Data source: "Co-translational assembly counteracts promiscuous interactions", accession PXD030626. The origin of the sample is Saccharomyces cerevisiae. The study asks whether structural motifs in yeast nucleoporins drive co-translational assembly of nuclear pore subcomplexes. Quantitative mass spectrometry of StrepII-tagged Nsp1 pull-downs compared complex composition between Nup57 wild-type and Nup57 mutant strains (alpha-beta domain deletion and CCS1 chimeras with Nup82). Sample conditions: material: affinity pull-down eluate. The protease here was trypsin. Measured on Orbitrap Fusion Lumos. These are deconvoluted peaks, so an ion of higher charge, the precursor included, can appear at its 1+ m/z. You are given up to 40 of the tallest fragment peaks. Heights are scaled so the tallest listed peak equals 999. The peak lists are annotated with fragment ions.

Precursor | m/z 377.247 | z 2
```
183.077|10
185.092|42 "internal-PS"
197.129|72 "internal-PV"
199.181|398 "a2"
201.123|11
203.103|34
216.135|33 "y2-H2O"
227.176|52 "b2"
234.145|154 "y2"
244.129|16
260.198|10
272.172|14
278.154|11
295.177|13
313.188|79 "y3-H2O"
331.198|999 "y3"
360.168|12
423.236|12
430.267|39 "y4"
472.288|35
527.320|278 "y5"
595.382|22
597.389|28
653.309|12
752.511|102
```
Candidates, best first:
- LLPVPSK, probability 0.50
- LIPVPSK, probability 0.50
These differ only by I and L, which have the same mass.
Precursor neutral mass: 752.479 Da